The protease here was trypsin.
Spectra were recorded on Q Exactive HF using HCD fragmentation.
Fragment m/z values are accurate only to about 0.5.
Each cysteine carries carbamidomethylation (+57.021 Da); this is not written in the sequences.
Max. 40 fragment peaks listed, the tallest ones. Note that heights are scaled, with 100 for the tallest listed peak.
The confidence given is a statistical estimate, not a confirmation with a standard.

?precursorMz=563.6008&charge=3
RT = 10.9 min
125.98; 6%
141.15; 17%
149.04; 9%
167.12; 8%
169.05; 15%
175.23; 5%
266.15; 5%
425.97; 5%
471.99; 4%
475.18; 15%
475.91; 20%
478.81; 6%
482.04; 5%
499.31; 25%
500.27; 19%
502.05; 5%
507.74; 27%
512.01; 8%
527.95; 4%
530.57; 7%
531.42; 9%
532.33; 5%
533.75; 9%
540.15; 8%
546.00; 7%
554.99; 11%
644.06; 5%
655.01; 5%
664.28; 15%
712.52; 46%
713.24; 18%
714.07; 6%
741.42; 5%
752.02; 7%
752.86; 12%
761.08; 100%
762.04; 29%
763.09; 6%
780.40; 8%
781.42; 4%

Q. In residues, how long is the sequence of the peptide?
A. The peptide is 16 residues long.

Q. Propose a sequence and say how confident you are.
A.
  APPPSSESRPPCHGGR | 99%

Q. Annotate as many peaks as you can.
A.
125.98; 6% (n/a)
141.15; 17% (a2)
149.04; 9% (n/a)
167.12; 8% (n/a)
169.05; 15% (b2)
175.23; 5% (y1)
266.15; 5% (b3)
425.97; 5% (n/a)
471.99; 4% (n/a)
475.18; 15% (n/a)
475.91; 20% (n/a)
478.81; 6% (n/a)
482.04; 5% (n/a)
499.31; 25% (n/a)
500.27; 19% (n/a)
502.05; 5% (n/a)
507.74; 27% (y14+++)
512.01; 8% (n/a)
527.95; 4% (n/a)
530.57; 7% (n/a)
531.42; 9% (n/a)
532.33; 5% (n/a)
533.75; 9% (n/a)
540.15; 8% (n/a)
546.00; 7% (n/a)
554.99; 11% (n/a)
644.06; 5% (n/a)
655.01; 5% (n/a)
664.28; 15% (y12++)
712.52; 46% (y13++)
713.24; 18% (n/a)
714.07; 6% (n/a)
741.42; 5% (n/a)
752.02; 7% (n/a)
752.86; 12% (n/a)
761.08; 100% (y14++)
762.04; 29% (n/a)
763.09; 6% (n/a)
780.40; 8% (y7)
781.42; 4% (y7 iso1)